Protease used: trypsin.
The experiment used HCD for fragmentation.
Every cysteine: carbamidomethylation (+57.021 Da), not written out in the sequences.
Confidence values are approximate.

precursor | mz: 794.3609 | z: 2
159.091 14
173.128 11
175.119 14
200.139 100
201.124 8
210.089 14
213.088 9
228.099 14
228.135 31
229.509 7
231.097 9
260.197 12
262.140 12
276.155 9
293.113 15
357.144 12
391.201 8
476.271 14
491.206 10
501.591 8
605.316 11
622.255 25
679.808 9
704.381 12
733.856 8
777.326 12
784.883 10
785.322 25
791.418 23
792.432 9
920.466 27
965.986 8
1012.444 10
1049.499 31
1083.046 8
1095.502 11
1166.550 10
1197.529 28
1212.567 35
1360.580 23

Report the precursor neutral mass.
It is 1586.707 Da, since (m/z − 1.00728) × 2 gives that value.

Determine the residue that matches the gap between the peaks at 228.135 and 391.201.
The spacing of 163.066 matches tyrosine (Y), whose residue mass is 163.063.

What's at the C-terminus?
Residue: lysine (K).

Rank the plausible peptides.
* NIYGQNIYMNDDK	99%

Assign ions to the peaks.
262.140,y2+
491.206,y4+
622.255,y5+
785.322,y6+
1012.444,y8+
1197.529,y10+
1360.580,y11+
228.135,b2+
391.201,b3+
200.139,a2+

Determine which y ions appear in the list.
y2, y4, y5, y6, y8, y10 and y11.